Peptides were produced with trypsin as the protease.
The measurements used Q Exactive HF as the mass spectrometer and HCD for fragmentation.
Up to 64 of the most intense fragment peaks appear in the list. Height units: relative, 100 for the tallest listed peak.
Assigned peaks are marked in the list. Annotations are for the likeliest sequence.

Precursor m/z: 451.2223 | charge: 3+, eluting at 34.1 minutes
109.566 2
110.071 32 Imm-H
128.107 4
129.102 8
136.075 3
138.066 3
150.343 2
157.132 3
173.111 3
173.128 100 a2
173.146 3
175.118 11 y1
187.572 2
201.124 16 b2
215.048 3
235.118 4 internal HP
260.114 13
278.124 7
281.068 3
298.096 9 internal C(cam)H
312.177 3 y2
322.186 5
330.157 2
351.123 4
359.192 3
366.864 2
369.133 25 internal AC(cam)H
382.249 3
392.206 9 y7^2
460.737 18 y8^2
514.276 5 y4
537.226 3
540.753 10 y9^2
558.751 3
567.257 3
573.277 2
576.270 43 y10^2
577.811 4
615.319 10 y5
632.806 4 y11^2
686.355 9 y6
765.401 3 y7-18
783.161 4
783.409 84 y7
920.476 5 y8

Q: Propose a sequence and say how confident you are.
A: SLAC(cam)HPATTTHR - almost certain

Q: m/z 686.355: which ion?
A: mz=686.355; ion=y6; description=the last 6 residues (ATTTHR), charge 1+

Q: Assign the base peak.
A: The peak at m/z 173.128 comes from a2, that is, the first 2 residues (SL), charge 1+, minus CO.